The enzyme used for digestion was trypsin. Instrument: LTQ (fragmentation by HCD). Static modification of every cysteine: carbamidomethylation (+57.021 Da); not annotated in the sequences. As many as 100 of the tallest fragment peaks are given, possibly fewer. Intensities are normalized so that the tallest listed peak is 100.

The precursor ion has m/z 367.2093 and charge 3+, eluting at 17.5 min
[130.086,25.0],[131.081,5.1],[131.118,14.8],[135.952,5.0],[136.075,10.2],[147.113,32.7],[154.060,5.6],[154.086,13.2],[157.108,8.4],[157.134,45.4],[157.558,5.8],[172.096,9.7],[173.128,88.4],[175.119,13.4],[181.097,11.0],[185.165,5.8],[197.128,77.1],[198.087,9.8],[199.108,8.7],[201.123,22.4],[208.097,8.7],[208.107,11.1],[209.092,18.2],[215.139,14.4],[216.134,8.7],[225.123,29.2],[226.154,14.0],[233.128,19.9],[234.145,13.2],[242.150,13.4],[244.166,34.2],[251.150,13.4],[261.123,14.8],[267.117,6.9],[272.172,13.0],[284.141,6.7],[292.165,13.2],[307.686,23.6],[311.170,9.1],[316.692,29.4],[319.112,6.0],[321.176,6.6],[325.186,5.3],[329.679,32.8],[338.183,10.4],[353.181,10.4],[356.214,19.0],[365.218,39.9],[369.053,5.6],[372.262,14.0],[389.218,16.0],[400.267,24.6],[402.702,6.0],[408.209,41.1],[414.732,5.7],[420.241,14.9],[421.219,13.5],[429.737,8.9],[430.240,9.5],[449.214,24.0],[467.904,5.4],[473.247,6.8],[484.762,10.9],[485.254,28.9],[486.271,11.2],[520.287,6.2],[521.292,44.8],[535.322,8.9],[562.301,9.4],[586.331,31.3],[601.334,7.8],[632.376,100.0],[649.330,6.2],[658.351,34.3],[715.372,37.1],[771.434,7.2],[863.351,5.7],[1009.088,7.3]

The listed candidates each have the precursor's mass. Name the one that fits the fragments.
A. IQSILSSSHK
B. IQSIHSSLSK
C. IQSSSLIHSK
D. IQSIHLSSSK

Answer: D, IQSIHLSSSK. Ion matches (b and y): 6 for A, 8 for B, 5 for C and 10 for D.

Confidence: very strong
Peak assignments: 521.292: y5, 408.209: y4, 658.351: y6, 329.679: y6²⁺, 147.113: y1, 225.123: b2-NH3, 485.254: y9-NH3²⁺, 130.086: y1-NH3, 421.219: y8-NH3²⁺, 242.150: b2, 234.145: y2, 484.762: y9-H2O²⁺, 338.183: int SIH, 430.240: y8²⁺ 13C, 562.301: b5-NH3, 311.170: b3-H2O, 429.737: y8²⁺, 216.134: y2-H2O, 771.434: y7, 321.176: y3